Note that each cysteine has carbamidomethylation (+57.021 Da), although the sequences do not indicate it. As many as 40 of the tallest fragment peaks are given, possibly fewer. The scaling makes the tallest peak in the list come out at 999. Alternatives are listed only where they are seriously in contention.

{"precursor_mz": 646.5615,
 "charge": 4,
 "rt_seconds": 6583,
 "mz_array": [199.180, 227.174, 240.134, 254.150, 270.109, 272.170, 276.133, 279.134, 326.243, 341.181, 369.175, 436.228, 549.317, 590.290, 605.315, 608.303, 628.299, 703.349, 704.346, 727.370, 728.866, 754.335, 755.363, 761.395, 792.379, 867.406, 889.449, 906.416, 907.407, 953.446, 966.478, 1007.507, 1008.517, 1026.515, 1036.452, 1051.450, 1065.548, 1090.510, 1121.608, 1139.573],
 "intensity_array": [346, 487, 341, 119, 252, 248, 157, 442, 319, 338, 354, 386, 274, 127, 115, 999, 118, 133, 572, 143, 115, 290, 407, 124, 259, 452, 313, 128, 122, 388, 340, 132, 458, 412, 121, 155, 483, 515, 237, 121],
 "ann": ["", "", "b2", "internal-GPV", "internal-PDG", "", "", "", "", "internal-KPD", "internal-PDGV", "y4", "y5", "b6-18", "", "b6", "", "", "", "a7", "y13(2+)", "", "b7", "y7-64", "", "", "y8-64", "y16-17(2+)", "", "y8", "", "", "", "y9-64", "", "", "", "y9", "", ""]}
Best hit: (pyro)-QKPDGVFQEDGPVIHQEM(ox)IGGFR
ID confidence: probable
PTMs: cyclisation to pyroglutamate on the N-terminus and oxidation on M18
Monoisotopic mass: 2582.2224 Da
Precursor error: -2.1 ppm
Explained intensity: 48%
Cleavages seen: 8 of 22
Neutral mass: 2582.217 Da

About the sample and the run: Proteins were digested with trypsin. Instrument | Q Exactive Plus.